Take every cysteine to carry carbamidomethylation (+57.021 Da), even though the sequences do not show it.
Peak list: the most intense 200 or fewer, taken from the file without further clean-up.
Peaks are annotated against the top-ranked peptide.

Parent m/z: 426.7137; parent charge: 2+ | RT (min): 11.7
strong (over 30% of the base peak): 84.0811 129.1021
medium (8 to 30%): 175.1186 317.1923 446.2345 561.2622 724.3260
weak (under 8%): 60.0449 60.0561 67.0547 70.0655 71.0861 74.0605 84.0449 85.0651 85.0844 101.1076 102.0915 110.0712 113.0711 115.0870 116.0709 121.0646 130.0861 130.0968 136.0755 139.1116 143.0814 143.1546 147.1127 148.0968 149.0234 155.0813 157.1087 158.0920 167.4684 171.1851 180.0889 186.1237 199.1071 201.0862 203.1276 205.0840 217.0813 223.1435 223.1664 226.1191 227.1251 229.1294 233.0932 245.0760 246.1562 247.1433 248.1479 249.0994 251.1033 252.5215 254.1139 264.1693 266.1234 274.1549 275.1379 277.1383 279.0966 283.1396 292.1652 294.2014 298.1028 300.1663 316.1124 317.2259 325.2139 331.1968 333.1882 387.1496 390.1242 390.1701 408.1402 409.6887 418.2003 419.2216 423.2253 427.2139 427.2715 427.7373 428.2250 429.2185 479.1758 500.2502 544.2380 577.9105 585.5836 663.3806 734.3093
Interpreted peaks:
| m/z | ion |
|---|---|
| 84.04 | immonium E-H2O |
| 84.08 | immonium K-NH3 |
| 85.08 | immonium K-NH3 isotope |
| 101.11 | a1 |
| 136.08 | immonium Y |
| 157.11 | y1-H2O |
| 158.09 | y1-NH3 |
| 175.12 | y1 |
| 229.13 | y2-NH3 |
| 246.16 | y2 |
| 264.17 | a2 |
| 274.15 | b2-H2O |
| 275.14 | b2-NH3 |
| 292.17 | b2 |
| 298.10 | DEA-H2O internal |
| 300.17 | y3-NH3 |
| 316.11 | DEA internal |
| 317.19 | y3 |
| 387.15 | DEAA internal |
| 390.17 | b3-NH3 |
| 408.14 | YDE internal |
| 418.20 | prec-NH3++ |
| 428.23 | y4-H2O |
| 446.23 | y4 |
| 479.18 | YDEA internal |
| 544.24 | y5-NH3 |
| 561.26 | y5 |
| 724.33 | y6 |
Proposed sequence: KYDEAAR
P(correct): 0.99
Modified residues: none
Formula: C36H57N11O13
Monoisotopic mass: 851.4137 Da
Bond coverage: 6 of 6
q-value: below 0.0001
Precursor neutral mass: 851.413 Da
Residues the ladder does not order: none

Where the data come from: Species: Schistosoma mansoni. Sample details: material: male posterior third (back end); time: adult, 45 days after mouse infection; sex: male. The proteins underwent trypsin digestion.